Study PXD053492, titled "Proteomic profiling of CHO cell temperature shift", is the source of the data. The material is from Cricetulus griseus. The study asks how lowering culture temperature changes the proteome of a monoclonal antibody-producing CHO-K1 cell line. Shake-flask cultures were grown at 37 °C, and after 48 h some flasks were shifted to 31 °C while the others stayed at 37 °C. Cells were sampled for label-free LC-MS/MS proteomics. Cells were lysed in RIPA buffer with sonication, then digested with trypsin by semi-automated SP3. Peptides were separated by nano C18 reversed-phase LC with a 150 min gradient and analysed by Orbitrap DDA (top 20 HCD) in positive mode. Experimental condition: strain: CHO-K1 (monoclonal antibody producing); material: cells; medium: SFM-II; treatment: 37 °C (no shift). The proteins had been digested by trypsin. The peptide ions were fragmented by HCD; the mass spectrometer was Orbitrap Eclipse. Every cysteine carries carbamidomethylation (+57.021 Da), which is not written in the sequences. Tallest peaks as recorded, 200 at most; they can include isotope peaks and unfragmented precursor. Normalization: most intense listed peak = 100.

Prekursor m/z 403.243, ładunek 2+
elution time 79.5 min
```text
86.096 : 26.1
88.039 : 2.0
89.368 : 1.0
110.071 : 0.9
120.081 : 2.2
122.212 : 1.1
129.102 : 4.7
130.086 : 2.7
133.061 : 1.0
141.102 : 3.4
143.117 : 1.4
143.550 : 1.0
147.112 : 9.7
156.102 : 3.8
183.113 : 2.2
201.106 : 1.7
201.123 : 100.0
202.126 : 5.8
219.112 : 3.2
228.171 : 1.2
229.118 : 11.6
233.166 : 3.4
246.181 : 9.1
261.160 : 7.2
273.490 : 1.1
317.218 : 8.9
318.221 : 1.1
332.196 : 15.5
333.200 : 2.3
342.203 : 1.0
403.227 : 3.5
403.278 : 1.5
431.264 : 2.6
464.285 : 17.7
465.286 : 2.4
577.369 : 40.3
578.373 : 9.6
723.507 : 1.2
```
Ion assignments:
86.096 imm(L/I)
88.039 a1
120.081 imm(F)
129.102 y1-H2O
130.086 y1-NH3
147.112 y1
201.123 a2
202.126 a2 13C
219.112 int FA
228.171 y2-H2O
229.118 b2
233.166 int IF-CO
246.181 y2
261.160 int IF
317.218 y3
318.221 y3 13C
332.196 int IFA
333.200 int IFA 13C
342.203 b3
431.264 int IFAV
464.285 y4
465.286 y4 13C
577.369 y5
578.373 y5 13C
Best hit: DIIFAVK (almost certain, 99%)
Theoretical neutral mass: 804.4745 Da | Backbone bonds with an ion: 5 of 6 | Observed mass: 804.471 Da | Order not fixed by the main ion series: D1-I2